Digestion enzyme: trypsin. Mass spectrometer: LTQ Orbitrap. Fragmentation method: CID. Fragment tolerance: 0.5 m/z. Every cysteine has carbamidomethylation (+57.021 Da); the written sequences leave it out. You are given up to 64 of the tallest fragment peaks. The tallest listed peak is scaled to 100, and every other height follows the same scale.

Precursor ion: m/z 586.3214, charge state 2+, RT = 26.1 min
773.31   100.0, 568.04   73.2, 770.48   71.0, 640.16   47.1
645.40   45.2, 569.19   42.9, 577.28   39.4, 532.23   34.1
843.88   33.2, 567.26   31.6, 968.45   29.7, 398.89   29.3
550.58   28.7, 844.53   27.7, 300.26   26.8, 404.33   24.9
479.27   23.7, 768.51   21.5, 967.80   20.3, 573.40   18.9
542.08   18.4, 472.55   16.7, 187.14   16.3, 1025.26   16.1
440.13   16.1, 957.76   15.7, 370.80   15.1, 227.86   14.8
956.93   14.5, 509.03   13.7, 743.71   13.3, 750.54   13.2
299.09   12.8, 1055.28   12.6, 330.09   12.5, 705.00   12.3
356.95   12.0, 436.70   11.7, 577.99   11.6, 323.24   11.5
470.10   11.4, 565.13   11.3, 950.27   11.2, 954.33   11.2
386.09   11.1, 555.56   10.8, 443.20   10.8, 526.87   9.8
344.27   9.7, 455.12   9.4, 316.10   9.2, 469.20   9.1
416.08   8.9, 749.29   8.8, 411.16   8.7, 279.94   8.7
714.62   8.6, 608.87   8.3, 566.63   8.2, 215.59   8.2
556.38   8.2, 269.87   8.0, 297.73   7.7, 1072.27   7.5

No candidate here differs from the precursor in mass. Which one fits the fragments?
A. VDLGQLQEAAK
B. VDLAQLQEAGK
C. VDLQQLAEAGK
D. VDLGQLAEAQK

B, which is VDLAQLQEAGK.

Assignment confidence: 99%
Peak identities: 773.31 y7, 640.16 b6, 645.40 y6, 577.28 precursor-H2O 2+, 532.23 y5, 968.45 b9, 844.53 y8, 300.26 a3, 404.33 y4, 479.27 y9 2+, 768.51 b7, 187.14 a2 or y2-NH3, 323.24 y6 2+, 386.09 y4-H2O, 1072.27 y10